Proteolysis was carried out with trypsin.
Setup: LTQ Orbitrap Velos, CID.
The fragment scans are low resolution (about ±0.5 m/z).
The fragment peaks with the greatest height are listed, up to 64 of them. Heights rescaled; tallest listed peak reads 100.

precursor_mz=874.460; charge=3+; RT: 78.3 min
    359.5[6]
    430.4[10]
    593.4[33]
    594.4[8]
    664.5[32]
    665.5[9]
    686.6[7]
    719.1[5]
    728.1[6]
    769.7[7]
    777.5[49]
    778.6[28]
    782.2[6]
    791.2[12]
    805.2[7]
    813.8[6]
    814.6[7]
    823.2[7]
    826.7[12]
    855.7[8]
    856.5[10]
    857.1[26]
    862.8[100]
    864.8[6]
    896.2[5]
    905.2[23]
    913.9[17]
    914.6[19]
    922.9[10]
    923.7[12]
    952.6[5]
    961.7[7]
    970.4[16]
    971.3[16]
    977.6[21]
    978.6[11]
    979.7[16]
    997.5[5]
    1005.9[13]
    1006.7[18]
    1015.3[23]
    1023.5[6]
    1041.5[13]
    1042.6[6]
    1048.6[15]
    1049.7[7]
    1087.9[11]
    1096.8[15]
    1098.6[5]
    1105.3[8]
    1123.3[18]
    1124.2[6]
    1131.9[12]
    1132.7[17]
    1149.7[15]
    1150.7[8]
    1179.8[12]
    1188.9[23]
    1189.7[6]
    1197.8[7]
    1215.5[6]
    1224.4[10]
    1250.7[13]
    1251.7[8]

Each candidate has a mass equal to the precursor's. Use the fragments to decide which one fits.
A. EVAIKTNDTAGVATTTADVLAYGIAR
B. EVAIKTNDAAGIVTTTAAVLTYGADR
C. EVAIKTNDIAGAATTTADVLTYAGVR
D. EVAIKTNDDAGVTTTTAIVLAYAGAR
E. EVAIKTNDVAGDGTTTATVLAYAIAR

Choose E, EVAIKTNDVAGDGTTTATVLAYAIAR. How many b and y ions does each candidate match? 13 for A, 7 for B, 5 for C, 6 for D and 24 for E.

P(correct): 0.99
Fragment assignments: 430.4 (y4) | 593.4 (y5) | 664.5 (y6) | 777.5 (y7) | 977.6 (y9) | 1048.6 (y10) | 1149.7 (y11) | 1250.7 (y12) | 791.2 (y16++) | 826.7 (y17++) | 1105.3 (y22++) | 1041.5 (b10) | 1098.6 (b11) | 686.6 (b14++) | 823.2 (b17++) | 922.9 (b19++) | 979.7 (b20++) | 1015.3 (b21++) | 1096.8 (b22++) | 1224.4 (b25++) | 952.6 (b9-H2O) | 1023.5 (b10-H2O) | 913.9 (b19-H2O++) | 1123.3 (b23-H2O++) | 1179.8 (b24-H2O++) | 970.4 (b9 or b20-H2O++) | 594.4 (y5 13C) | 665.5 (y6 13C) | 778.6 (y7 13C) | 978.6 (y9 13C) | 1042.6 (b10 13C) | 1049.7 (y10 13C) | 1150.7 (y11 13C) | 1251.7 (y12 13C)